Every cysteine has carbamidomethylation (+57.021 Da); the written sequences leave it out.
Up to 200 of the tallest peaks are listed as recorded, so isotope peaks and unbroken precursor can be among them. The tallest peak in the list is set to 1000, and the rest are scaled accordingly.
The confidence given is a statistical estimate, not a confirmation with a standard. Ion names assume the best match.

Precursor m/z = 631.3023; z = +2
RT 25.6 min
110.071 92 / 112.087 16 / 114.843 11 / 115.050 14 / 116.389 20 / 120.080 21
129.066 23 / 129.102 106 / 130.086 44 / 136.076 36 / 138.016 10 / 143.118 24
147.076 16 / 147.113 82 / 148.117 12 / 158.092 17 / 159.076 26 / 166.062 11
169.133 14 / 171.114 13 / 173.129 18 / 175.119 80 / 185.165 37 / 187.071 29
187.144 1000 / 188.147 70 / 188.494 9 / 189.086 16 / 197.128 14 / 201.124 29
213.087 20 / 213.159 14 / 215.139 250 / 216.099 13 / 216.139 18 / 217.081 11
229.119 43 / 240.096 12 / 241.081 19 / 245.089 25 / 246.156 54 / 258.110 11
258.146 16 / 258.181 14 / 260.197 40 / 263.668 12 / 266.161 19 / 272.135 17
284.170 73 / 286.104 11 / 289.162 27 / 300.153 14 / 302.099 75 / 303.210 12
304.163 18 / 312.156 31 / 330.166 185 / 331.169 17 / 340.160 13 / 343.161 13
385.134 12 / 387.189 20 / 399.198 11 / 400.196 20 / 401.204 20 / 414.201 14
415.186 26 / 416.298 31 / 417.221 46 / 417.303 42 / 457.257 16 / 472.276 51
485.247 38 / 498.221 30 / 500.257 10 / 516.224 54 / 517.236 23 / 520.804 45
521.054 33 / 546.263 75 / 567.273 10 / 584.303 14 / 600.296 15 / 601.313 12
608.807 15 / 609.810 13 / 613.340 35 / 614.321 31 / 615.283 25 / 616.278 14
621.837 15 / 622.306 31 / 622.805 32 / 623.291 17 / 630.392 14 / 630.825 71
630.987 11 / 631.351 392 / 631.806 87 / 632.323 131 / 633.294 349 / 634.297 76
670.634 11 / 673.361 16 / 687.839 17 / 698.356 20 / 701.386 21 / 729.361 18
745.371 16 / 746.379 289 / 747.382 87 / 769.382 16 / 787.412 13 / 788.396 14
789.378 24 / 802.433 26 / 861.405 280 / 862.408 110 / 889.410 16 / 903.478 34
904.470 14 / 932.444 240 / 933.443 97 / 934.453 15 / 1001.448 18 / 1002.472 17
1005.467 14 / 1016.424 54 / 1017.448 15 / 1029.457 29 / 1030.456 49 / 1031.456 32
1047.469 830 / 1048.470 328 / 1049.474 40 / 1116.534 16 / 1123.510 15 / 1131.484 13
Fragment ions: {"175.119": "y1 +R", "289.162": "y2 +N", "417.221": "y3 +Q", "546.263": "y4 +E", "633.294": "y5 +S", "746.379": "y6 +I", "861.405": "y7 +D", "932.444": "y8 +A", "1047.469": "y9 +D", "215.139": "b2 +TL", "330.166": "b3 +D", "516.224": "b5 +AD", "158.092": "y1-NH3", "272.135": "y2-NH3", "400.196": "y3-NH3", "615.283": "y5-H2O", "1029.457": "y9-H2O", "197.128": "b2-H2O", "312.156": "b3-H2O", "498.221": "b5-H2O", "187.144": "a2", "159.076": "internal DA-CO", "173.129": "internal IS-CO", "187.071": "internal DA", "189.086": "internal SE-CO", "201.124": "internal IS", "217.081": "internal SE", "229.119": "internal LD", "240.096": "internal EQ-H2O", "258.110": "internal EQ", "300.153": "internal LDA", "302.099": "internal DAD", "387.189": "internal ADIS", "112.087": "immonium R-NH3", "188.147": "a2 13C", "216.139": "b2 13C", "331.169": "b3 13C", "634.297": "y5 13C", "747.382": "y6 13C", "862.408": "y7 13C", "933.443": "y8 13C", "934.453": "y8 13C2", "1048.470": "y9 13C", "1049.474": "y9 13C2"}
Potential peptides:
  TLDADISEQNR (prob. 99%)
Formula: C50H84N16O22
Precursor error: -3.6 ppm
Matched intensity: 64%
Residues the ladder does not order: T1-L2

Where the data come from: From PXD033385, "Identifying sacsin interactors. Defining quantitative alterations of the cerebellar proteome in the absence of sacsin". Species in the dataset: Homo sapiens and Mus musculus. Recorded for this sample: strain: C57BL/6; material: cerebellum; genotype: wild type; extract: whole tissue lysate (8 M urea); method: Orbitrap Exploris 480. The enzyme used for digestion was trypsin. The fragmentation method was HCD.